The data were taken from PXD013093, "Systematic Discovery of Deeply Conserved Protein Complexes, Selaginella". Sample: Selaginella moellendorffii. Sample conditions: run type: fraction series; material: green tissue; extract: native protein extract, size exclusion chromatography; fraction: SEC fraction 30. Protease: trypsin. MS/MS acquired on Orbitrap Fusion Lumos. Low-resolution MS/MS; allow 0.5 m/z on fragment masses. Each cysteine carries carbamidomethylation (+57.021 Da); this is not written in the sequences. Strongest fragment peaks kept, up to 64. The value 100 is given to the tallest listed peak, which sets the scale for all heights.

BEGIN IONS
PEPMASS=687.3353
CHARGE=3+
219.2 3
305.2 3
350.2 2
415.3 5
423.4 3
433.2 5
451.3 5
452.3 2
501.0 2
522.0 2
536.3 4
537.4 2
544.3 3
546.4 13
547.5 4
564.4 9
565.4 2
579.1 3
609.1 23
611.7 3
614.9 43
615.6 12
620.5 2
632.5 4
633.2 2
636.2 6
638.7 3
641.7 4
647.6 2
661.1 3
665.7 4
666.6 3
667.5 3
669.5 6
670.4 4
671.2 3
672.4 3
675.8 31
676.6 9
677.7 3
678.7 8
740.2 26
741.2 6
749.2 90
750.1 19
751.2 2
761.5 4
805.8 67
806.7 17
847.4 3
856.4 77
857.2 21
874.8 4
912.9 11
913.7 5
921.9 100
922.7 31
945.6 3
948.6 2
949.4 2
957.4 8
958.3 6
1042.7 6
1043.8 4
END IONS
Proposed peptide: FAMTIEPNNPALNSHFEK, probability 0.99
Mods: none
Elemental formula: C92H138N24O28S
Intensity explained: 62%
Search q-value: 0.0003
Residues the ladder does not order: F1-A2, E6-N9, P10-L12, N13-H15, F16-K18
Identified fragments: 219.2 -> b2, 350.2 -> b3, 423.4 -> y3, 433.2 -> b4-H2O, 451.3 -> b4, 452.3 -> b4 isotope, 522.0 -> y9^2, 546.4 -> b5-H2O, 547.5 -> b5-H2O isotope, 564.4 -> b5, 565.4 -> b5 isotope, 614.9 -> y16^3, 740.2 -> y13-H2O^2 or y13-NH3^2, 749.2 -> y13^2, 761.5 -> y6, 805.8 -> y14^2, 856.4 -> y15^2, 912.9 -> y16-H2O^2 or y16-NH3^2, 921.9 -> y16^2, 957.4 -> b17^2 or y17^2